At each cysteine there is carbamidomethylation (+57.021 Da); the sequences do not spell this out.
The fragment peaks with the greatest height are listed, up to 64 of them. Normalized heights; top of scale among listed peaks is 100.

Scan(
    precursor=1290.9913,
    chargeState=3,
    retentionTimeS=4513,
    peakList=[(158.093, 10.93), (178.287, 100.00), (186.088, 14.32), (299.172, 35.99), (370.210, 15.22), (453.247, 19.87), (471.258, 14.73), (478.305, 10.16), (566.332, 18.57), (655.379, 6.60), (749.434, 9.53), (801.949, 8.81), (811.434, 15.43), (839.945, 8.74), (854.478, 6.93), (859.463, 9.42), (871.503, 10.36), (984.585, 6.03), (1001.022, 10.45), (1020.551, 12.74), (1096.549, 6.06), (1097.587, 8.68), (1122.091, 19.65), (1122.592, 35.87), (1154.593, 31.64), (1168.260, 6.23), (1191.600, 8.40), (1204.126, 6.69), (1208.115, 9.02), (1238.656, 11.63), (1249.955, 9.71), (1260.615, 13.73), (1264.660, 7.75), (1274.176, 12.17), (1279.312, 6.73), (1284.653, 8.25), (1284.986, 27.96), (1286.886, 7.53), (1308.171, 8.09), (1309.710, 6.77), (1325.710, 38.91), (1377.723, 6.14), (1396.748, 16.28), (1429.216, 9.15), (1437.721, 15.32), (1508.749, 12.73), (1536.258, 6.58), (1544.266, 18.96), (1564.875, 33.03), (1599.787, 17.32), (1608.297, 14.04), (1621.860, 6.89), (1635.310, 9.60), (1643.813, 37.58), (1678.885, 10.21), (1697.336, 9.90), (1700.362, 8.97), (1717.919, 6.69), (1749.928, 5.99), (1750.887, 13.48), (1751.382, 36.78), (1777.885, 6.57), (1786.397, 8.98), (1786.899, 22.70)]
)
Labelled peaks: no ion series assigned
First choice: no peptide assigned
Neutral mass: 3869.952 Da

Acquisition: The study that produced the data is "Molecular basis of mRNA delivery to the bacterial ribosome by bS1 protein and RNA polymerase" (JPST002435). The sample is from Escherichia coli. Recorded for this sample: fraction: peptide SEC fraction 5. Proteins were subjected to digestion with trypsin. Tandem mass spectra were obtained on Orbitrap Fusion Lumos by means of HCD fragmentation.